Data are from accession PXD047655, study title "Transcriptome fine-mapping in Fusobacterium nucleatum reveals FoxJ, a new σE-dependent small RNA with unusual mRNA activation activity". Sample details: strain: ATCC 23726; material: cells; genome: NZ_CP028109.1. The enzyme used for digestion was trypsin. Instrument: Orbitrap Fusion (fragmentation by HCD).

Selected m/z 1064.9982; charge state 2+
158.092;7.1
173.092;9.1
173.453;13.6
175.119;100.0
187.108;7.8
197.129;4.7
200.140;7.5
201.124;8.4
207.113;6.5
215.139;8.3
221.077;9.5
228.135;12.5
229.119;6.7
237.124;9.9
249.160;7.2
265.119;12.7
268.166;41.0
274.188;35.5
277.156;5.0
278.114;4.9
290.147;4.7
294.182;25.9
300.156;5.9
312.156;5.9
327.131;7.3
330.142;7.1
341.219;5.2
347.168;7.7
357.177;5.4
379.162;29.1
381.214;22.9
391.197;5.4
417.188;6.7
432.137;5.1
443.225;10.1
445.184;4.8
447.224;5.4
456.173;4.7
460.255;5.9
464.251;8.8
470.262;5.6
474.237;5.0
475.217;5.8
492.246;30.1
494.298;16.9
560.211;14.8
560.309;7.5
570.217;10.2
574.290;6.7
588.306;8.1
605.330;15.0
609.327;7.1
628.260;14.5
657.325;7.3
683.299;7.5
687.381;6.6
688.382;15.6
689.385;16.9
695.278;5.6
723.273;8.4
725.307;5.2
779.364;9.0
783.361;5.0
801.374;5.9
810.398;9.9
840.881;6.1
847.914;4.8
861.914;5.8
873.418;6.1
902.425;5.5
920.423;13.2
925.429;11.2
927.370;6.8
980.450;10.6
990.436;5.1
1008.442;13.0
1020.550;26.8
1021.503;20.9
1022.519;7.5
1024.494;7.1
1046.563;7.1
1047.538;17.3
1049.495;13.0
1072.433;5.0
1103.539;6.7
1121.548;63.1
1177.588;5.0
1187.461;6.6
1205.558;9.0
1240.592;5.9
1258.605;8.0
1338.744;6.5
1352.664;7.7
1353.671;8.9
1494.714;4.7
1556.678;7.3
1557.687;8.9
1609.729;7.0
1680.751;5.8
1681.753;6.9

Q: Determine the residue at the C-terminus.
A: K, lysine.

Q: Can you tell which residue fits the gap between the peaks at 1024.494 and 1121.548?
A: gap=97.054; residue=proline (P); residue mass=97.053

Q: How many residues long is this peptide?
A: Residues: 19.

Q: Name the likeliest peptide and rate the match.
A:
  ATLYDGSYHPVDSNDLSFK, firm

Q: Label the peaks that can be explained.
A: 173.092 -> b2, 268.166 -> b3-H2O, 277.156 -> y2-NH3, 294.182 -> y2, 312.156 -> int. PVD, 381.214 -> y3, 432.137 -> int. DSND, 445.184 -> int. GSYH, 494.298 -> y4, 609.327 -> y5, 628.260 -> int. PVDSND, 783.361 -> y14²⁺, 810.398 -> y7, 840.881 -> y15²⁺, 925.429 -> y8, 980.450 -> a9, 990.436 -> b9-H2O, 1008.442 -> b9, 1024.494 -> y9, 1103.539 -> y10-H2O, 1121.548 -> y10, 1240.592 -> y11-H2O, 1258.605 -> y11, 1680.751 -> y15, 1681.753 -> y15 iso1

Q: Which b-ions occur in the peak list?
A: b2 and b9.